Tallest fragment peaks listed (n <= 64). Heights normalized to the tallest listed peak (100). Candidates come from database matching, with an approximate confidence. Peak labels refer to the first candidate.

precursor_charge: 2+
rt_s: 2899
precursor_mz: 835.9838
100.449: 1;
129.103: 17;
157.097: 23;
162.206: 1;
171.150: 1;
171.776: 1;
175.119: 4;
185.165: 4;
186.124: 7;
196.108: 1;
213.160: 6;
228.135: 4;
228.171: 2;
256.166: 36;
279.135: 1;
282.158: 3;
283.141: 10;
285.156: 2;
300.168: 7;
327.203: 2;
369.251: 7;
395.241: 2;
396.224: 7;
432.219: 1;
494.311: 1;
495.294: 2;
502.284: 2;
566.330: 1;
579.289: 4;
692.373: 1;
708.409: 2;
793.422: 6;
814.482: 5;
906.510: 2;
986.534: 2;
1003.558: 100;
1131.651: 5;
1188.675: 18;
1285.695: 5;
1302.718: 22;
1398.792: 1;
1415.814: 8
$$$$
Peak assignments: 175.119 is y1, 432.219 is y3, 579.289 is y4, 692.373 is y5, 793.422 is y6, 906.510 is y7, 1003.558 is y8, 502.284 is y8^2+, 1131.651 is y9, 566.330 is y9^2+, 1188.675 is y10, 1302.718 is y11, 1415.814 is y12, 708.409 is y12^2+, 157.097 is b1, 256.166 is b2, 369.251 is b3, 986.534 is y8-NH3, 1285.695 is y11-NH3, 129.103 is a1, 228.171 is a2, 185.165 is int(VI-CO), 186.124 is int(GK), 213.160 is int(VI), 228.135 is int(IN), 285.156 is int(ING), 300.168 is int(NGK), 327.203 is int(VIN)
Proposed sequence: [+43.0058]-LVINGKPITIFQER [probable]
Mods: carbamylation on the N-terminus
Formula: C76H127N21O21
Monoisotopic mass: 1669.9515 Da
Mass error: +0.9 ppm
Bonds covered: 12 of 13
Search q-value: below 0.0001

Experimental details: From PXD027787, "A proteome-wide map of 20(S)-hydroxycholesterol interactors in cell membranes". The biological source of the sample is Mus musculus. Sample conditions: strain: NIH3T3; material: cell lysate; extract: biotinylated 20(S)-hydroxycholesterol probe pulldown. The sample was digested using trypsin. MS2 fragmentation method: HCD.